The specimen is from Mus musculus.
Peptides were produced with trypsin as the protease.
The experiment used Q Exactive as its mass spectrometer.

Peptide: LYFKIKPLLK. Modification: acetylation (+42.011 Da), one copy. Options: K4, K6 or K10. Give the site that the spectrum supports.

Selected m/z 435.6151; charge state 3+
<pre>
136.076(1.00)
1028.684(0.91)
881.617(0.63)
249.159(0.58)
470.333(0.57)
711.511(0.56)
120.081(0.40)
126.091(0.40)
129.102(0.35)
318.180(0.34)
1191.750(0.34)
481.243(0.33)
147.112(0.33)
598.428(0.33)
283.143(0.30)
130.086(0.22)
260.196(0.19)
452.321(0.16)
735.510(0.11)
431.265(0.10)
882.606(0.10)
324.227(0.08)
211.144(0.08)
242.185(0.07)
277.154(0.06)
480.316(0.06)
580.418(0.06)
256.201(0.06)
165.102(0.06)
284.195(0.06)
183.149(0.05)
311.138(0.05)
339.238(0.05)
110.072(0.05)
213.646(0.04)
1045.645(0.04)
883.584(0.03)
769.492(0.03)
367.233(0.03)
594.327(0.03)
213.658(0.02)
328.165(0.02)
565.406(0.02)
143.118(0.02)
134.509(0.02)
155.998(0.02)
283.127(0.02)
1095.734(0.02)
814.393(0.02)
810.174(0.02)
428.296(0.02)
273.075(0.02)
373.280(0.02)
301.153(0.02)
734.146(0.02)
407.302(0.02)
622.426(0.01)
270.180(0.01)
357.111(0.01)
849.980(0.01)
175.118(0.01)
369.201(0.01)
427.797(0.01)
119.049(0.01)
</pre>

The site of modification is K4; the peptide is LYFK(ac)IKPLLK. Modification at K4 explains b(4) at 594.327, y(5) at 598.428 and y(6) at 711.511; modification at K6 does not. The signal assigned to y(1) at 147.112, y(4) at 470.333 and y(6) at 711.511 is compatible with K4 and not with K10.

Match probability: 99%
Assignments: 120.081 -> F immonium; 126.091 -> K(ac)-NH3 immonium; 129.102 -> y(1)-H2O; 130.086 -> y(1)-NH3; 136.076 -> Y immonium; 143.118 -> K(ac) immonium; 147.112 -> y(1); 183.149 -> internal-PL-CO; 211.144 -> internal-PL; 242.185 -> y(2)-H2O; 249.159 -> a(2); 256.201 -> internal-K(ac)I-CO; 260.196 -> y(2); 277.154 -> b(2); 283.143 -> internal-YF-CO; 284.195 -> internal-K(ac)I; 311.138 -> internal-YF; 318.180 -> internal-FK(ac); 324.227 -> internal-PLL; 339.238 -> internal-IKP; 373.280 -> y(3); 431.265 -> internal-FK(ac)I; 452.321 -> y(4)-H2O; 470.333 -> y(4); 481.243 -> internal-YFK(ac); 594.327 -> b(4); 598.428 -> y(5); 711.511 -> y(6); 881.617 -> y(7); 1028.684 -> y(8); 1045.645 -> b(8); 1191.750 -> y(9)